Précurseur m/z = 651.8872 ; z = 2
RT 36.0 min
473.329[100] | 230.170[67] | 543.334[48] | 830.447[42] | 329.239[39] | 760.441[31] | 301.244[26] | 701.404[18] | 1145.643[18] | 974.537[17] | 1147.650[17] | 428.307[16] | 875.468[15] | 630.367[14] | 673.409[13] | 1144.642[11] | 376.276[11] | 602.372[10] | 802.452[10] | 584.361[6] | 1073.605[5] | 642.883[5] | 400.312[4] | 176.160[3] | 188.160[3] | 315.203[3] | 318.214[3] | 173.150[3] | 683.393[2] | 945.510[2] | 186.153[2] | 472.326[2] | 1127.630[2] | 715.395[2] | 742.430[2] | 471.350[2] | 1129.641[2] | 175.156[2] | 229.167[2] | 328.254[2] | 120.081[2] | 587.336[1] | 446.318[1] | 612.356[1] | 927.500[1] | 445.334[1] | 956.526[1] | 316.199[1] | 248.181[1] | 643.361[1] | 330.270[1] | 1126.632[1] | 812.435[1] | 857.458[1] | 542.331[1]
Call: (+229.16)-VVDSAEPK(+229.16) - almost certain, 99%
Modifications: a TMT 6/10/11-plex tag on the N-terminus and a TMT 6/10/11-plex tag on K8 | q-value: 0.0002 | Observed mass: 1301.760 Da
Annotated peaks: tag ion 230.170; a1 301.244; b1 329.239; y1 376.276; a2 400.312; b2 428.307; y2 473.329; b3 543.334; y3-18 584.361; y3 602.372; b4-18 612.356; b4 630.367; parent-18^2 642.883; y4 673.409; b5-18 683.393; b5 701.404; y5-18 742.430; y5 760.441; a6 802.452; b6-18 812.435; b6 830.447; y6-18 857.458; y6 875.468; b7 927.500; y7-18 956.526; y7 974.537

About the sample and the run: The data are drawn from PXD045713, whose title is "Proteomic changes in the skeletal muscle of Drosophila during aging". In terms of species, the sample is from Drosophila melanogaster. Sample conditions: run type: fraction series; strain: w1118; material: thorax (skeletal muscle), male; mixed conditions: age 1 week and 8 weeks; fraction: 9. Enzyme: trypsin. Spectra were recorded on Orbitrap Fusion using HCD fragmentation.